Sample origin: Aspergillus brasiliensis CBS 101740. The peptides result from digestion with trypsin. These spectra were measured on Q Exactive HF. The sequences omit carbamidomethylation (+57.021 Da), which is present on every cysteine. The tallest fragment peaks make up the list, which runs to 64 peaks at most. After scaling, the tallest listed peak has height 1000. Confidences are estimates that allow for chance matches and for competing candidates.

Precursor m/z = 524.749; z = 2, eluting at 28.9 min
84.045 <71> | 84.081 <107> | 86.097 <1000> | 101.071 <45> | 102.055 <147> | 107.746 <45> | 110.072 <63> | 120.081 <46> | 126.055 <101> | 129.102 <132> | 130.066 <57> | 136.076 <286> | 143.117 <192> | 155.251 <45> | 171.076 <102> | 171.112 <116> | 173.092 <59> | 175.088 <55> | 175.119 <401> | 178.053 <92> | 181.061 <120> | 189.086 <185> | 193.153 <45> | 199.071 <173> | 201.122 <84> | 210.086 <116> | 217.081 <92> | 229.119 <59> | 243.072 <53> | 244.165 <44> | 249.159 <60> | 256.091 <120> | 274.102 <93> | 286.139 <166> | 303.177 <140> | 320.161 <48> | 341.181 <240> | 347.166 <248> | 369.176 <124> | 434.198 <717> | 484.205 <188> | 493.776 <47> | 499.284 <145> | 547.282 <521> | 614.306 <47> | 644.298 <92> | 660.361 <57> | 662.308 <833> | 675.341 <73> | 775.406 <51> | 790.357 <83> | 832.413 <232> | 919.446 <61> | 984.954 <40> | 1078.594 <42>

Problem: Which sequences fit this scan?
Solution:
* ESGLDLSGDR	0.99

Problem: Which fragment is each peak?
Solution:
m/z 86.097: Imm-L/I
m/z 662.308: y6
m/z 434.198: y4
m/z 547.282: y5
m/z 175.119: y1
m/z 347.166: y3
m/z 832.413: y8
m/z 143.117: internal-GL-CO
m/z 484.205: b5-H2O
m/z 189.086: a2
m/z 199.071: b2-H2O
m/z 286.139: internal-GLD
m/z 102.055: a1
m/z 369.176: b4-H2O
m/z 256.091: b3-H2O
m/z 171.112: internal-GL
m/z 274.102: b3
m/z 217.081: b2
m/z 644.298: y6-H2O
m/z 201.122: internal-LS
m/z 84.045: Imm-E-H2O
m/z 919.446: y9
m/z 229.119: internal-LD

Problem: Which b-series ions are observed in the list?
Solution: b2 and b3.

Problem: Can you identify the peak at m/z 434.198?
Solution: At m/z 434.198 the ion is y4, which denotes the last 4 residues (SGDR), charge 1+.